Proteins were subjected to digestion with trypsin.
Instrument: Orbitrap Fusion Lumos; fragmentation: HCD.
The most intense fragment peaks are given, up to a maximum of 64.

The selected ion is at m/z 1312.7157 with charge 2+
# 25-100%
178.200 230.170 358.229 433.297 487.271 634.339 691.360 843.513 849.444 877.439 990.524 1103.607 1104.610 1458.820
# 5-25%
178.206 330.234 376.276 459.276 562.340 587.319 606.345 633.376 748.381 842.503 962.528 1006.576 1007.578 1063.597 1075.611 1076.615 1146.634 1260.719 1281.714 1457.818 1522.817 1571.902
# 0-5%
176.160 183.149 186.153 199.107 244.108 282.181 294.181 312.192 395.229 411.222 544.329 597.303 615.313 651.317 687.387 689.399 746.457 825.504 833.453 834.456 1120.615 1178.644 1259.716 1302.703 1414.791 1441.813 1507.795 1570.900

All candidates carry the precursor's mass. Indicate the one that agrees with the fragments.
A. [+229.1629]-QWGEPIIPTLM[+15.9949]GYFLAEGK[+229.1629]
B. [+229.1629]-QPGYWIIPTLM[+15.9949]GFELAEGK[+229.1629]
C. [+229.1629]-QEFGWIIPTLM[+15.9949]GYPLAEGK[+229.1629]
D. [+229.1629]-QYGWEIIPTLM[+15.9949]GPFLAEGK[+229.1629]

Candidate C. Matching b and y ions: 6 for A, 6 for B, 16 for C and 6 for D.

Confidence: firm
Fragment ions: [(199.107, "int(PT)"), (230.170, "intact tag"), (244.108, "int(GW)"), (282.181, "int(PLA)"), (294.181, "int(IPT-H2O)"), (312.192, "int(IPT)"), (330.234, "a1"), (358.229, "b1"), (376.276, "y1"), (411.222, "int(PLAE)"), (433.297, "y2"), (459.276, "a2"), (487.271, "b2"), (544.329, "y3-H2O"), (562.340, "y3"), (597.303, "y9-NH3^2"), (606.345, "a3"), (633.376, "y4"), (634.339, "b3"), (691.360, "b4"), (746.457, "y5"), (825.504, "y6-H2O"), (843.513, "y6"), (849.444, "a5"), (877.439, "b5"), (962.528, "a6"), (990.524, "b6"), (1006.576, "y7"), (1007.578, "y7 isotope"), (1063.597, "y8"), (1075.611, "a7"), (1076.615, "a7 isotope"), (1103.607, "b7"), (1104.610, "b7 isotope"), (1146.634, "y9-CH4SO"), (1259.716, "y10-CH4SO"), (1260.719, "y10-CH4SO isotope"), (1414.791, "b10"), (1457.818, "y12-CH4SO"), (1570.900, "y13-CH4SO")]